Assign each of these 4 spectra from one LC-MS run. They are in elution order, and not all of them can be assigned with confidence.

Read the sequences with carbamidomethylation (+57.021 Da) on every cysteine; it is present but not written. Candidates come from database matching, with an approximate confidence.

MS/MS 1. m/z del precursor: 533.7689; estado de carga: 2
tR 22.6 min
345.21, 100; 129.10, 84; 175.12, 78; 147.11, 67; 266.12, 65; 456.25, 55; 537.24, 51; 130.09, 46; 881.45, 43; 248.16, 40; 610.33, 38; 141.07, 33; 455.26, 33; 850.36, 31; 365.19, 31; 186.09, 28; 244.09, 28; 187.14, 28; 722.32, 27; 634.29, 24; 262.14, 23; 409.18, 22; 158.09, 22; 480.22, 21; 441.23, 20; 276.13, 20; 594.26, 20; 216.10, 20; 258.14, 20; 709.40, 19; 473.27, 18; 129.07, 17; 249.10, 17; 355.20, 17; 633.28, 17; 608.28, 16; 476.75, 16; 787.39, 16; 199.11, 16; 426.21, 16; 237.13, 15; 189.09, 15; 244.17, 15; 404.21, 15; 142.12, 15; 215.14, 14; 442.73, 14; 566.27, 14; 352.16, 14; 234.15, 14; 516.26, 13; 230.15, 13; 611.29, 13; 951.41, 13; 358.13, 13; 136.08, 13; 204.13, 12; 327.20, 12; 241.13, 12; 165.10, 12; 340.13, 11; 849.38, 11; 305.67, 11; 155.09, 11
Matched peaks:
mz,ion
147.11,y1 +K
248.16,y2 +T
345.21,y3 +P
473.27,y4 +Q
610.33,y5 +H
305.67,y5++
709.40,y6 +V
355.20,y6++
881.45,y8 +GD
441.23,y8++
476.75,y9++ +A
186.09,b3 +GGA
358.13,b5 +GD
594.26,b7 +VH
722.32,b8 +Q
129.10,y1-H2O
130.09,y1-NH3
230.15,y2-H2O
327.20,y3-H2O
455.26,y4-H2O
456.25,y4-NH3
340.13,b5-H2O
158.09,a3
566.27,a7
129.07,internal GA
199.11,internal PT
237.13,internal VH
244.09,internal AGD
266.12,internal HQ
352.16,internal DVH
365.19,internal VHQ
409.18,internal GDVH
480.22,internal DVHQ
Proposed peptide: GGAGDVHQPTK (prob. 0.99)
Error: +2.7 ppm

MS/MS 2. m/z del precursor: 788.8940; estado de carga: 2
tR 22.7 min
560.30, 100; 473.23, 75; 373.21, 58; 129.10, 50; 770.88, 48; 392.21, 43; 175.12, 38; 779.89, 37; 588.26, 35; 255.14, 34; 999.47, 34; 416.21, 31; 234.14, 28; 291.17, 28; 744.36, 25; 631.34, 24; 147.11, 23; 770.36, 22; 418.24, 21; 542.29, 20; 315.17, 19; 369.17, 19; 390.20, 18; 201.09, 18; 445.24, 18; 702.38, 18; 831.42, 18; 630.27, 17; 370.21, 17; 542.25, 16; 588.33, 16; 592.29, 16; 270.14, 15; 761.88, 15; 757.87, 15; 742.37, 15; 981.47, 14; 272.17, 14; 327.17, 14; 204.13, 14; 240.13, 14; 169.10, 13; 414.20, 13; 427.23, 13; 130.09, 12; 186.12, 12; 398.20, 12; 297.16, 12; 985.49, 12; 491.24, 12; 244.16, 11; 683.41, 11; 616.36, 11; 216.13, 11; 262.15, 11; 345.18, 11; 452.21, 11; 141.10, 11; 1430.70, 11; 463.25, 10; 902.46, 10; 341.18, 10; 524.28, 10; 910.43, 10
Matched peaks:
mz,ion
147.11,y1 +K
234.14,y2 +S
291.17,y3 +G
392.21,y4 +T
463.25,y5 +A
560.30,y6 +P
631.34,y7 +A
702.38,y8 +A
831.42,y9 +E
416.21,y9++
902.46,y10 +A
186.12,b2 +KG
315.17,b3 +E
473.23,b5 +GT
129.10,y1-H2O
130.09,y1-NH3
216.13,y2-H2O
445.24,y5-H2O
542.29,y6-H2O
985.49,y11-H2O
169.10,b2-NH3
297.16,b3-H2O
999.47,b11-H2O
779.89,precursor-H2O++
201.09,internal AE
240.13,internal AAP
270.14,internal PAT
327.17,internal PATG
341.18,internal APAT
369.17,internal EAAP
414.20,internal PATGS
Proposed peptide: KGEGTTTAEAAPATGSK (prob. 0.98)
Error: -0.4 ppm

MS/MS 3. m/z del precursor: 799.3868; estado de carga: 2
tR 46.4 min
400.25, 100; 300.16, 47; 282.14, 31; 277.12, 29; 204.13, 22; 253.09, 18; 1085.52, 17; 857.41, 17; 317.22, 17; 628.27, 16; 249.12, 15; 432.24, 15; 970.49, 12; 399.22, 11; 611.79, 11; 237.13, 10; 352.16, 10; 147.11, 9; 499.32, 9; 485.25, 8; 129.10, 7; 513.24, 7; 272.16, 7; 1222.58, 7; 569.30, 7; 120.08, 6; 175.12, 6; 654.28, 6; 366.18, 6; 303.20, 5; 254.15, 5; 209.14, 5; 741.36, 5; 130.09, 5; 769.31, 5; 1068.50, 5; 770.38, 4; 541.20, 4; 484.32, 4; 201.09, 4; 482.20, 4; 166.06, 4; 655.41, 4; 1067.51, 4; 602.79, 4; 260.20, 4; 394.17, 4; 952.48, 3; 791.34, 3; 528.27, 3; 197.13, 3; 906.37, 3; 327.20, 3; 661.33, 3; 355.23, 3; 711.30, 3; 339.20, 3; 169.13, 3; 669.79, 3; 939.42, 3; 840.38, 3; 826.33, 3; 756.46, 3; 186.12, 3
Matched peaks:
mz,ion
147.11,y1 +K
260.20,y2 +L
317.22,y3 +G
432.24,y4 +N(deam)
569.30,y5 +H
770.38,y7 +SN
857.41,y8 +S
970.49,y9 +I
1085.52,y10 +D
1222.58,y11 +H
611.79,y11++
661.33,y12++ +V
277.12,b2 +FE
513.24,b4 +VH
628.27,b5 +D
741.36,b6 +I
669.79,b12++
129.10,y1-H2O
130.09,y1-NH3
840.38,y8-NH3
952.48,y9-H2O
1067.51,y10-H2O
1068.50,y10-NH3
602.79,y11-H2O++
249.12,a2
485.25,a4
352.16,internal VHD
366.18,internal EVH
120.08,immonium F
Proposed peptide: FEVHDISSNHN(deam)GLK (prob. 0.99)
Error: +3.6 ppm

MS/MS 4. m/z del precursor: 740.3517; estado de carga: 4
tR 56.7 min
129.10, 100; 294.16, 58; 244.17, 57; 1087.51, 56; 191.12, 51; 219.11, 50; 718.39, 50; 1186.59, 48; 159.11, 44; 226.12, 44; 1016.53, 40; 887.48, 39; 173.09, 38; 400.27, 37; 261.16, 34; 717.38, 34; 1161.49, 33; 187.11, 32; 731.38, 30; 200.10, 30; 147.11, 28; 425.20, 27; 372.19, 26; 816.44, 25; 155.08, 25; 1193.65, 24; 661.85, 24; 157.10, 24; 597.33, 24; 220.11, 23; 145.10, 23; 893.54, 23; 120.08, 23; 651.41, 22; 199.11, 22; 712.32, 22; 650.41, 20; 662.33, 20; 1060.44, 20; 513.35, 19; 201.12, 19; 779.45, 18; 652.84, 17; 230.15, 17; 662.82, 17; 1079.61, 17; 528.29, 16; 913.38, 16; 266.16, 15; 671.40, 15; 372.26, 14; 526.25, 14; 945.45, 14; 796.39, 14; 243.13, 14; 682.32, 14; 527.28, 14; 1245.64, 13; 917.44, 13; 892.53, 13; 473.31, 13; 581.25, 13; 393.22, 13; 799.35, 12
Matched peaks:
mz,ion
147.11,y1 +K
244.17,y2 +P
372.26,y3 +K
473.31,y4 +T
717.38,y6 +DE
816.44,y7 +V
887.48,y8 +A
1016.53,y9 +E
173.09,b2 +AT
372.19,b4 +AQ
796.39,b8
129.10,y1-H2O
155.08,b2-H2O
226.12,b3-H2O
145.10,a2
425.20,internal PPTE
526.25,internal PPTET
Proposed peptide: ATAQPPTETGESSQAEENIEAVDETKPK selected as M+1 (prob. 0.35); else ATAQPPTETGESSQ(deam)AEENIEAVDETKPK (prob. 0.25); else ATAQPPTETGESSQAEEN(deam)IEAVDETKPK (prob. 0.25)

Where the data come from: The sample was obtained from Homo sapiens. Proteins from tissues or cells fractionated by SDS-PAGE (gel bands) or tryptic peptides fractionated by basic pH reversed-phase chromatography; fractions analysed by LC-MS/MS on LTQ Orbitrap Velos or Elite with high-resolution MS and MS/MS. Sample details: clinical group: histologically normal; time: fetal; material: brain; extract: basic reversed-phase peptide fractionation; method: basic reversed-phase fractionation, LTQ Orbitrap Elite; fraction: 16. The protease here was trypsin. How were the ions fragmented? By HCD.